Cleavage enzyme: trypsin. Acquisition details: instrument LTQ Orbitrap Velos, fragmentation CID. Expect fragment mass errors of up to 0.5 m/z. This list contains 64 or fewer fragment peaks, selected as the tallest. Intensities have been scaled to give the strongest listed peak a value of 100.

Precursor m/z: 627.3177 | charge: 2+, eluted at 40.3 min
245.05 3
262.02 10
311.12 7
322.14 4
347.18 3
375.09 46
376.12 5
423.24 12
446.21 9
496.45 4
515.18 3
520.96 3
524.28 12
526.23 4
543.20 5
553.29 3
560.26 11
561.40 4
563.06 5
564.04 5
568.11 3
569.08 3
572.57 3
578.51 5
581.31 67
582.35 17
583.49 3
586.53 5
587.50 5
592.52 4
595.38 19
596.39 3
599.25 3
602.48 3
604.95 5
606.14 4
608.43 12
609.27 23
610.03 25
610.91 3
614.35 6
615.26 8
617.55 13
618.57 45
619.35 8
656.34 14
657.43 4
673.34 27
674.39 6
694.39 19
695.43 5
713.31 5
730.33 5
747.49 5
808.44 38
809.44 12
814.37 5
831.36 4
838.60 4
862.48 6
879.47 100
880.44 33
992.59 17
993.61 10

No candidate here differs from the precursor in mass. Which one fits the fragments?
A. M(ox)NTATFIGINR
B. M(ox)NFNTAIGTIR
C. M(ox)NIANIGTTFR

C, sequence M(ox)NIANIGTTFR. Matches (b and y ions) = 5 for A, 7 for B and 16 for C.

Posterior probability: 0.99
Labelled peaks: 322.14 (y2 +FR), 423.24 (y3 +T), 524.28 (y4 +T), 581.31 (y5 +G), 694.39 (y6 +I), 808.44 (y7 +N), 879.47 (y8 +A), 992.59 (y9 +I), 262.02 (b2 +M(ox)N), 375.09 (b3 +I), 446.21 (b4 +A), 560.26 (b5 +N), 673.34 (b6 +I), 730.33 (b7 +G), 831.36 (b8 +T), 862.48 (y8-17), 245.05 (b2-17), 543.20 (b5-17), 656.34 (b6-17), 713.31 (b7-17), 814.37 (b8-17), 347.18 (a3), 618.57 (p-18^2), 376.12 (b3+i), 561.40 (b5+i), 582.35 (y5+i), 657.43 (b6-17+i), 674.39 (b6+i), 695.43 (y6+i), 809.44 (y7+i), 880.44 (y8+i), 993.61 (y9+i)